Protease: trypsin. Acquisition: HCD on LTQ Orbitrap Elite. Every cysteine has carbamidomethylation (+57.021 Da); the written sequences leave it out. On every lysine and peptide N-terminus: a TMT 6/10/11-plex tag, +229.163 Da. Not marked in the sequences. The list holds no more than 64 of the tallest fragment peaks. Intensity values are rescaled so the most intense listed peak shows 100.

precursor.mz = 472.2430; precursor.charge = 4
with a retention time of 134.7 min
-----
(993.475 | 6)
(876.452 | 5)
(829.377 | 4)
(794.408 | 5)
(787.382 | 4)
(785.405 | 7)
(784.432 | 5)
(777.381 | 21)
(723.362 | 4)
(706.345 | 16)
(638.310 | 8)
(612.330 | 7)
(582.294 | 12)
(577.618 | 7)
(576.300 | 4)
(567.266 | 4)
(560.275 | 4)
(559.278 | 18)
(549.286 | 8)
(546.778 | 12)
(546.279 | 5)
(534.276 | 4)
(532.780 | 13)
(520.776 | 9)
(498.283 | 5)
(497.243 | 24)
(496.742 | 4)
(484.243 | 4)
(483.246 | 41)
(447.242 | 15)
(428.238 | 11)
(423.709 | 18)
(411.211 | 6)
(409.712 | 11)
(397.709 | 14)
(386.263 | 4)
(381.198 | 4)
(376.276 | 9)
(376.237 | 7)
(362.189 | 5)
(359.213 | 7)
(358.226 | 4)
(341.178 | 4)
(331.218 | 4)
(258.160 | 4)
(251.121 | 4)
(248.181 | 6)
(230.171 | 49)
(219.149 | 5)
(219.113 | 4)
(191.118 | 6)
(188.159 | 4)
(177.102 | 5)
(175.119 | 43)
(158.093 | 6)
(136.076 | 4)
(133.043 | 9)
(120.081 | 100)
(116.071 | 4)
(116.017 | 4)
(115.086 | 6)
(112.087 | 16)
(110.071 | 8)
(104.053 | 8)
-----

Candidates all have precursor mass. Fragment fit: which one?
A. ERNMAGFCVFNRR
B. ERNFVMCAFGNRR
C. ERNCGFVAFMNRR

ERNCGFVAFMNRR, choice C. The matched b and y ions number 4 for A, 4 for B and 17 for C.

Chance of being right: 99%
Peaks accounted for: 104.053 -> immonium M, 112.087 -> immonium R-NH3, 120.081 -> immonium F, 133.043 -> immonium C(cam), 158.093 -> y(1)-NH3, 175.119 -> y(1), 191.118 -> AF-CO internal, 219.113 -> AF internal, 230.171 -> whole tag, 258.160 -> b(2)²⁺, 331.218 -> y(2), 359.213 -> b(1), 362.189 -> y(5)²⁺, 397.709 -> y(6)²⁺, 423.709 -> b(5)²⁺, 428.238 -> y(3)-NH3, 447.242 -> y(7)²⁺, 497.243 -> b(6)²⁺, 498.283 -> b(2)-NH3, 520.776 -> y(8)²⁺, 546.778 -> b(7)²⁺, 549.286 -> y(9)²⁺, 559.278 -> y(4)-NH3, 576.300 -> y(4), 582.294 -> b(8)²⁺, 612.330 -> b(3)-NH3, 706.345 -> y(5)-NH3, 723.362 -> y(5), 777.381 -> y(6)-NH3, 794.408 -> y(6), 829.377 -> b(5)-NH3, 876.452 -> y(7)-NH3, 993.475 -> b(6)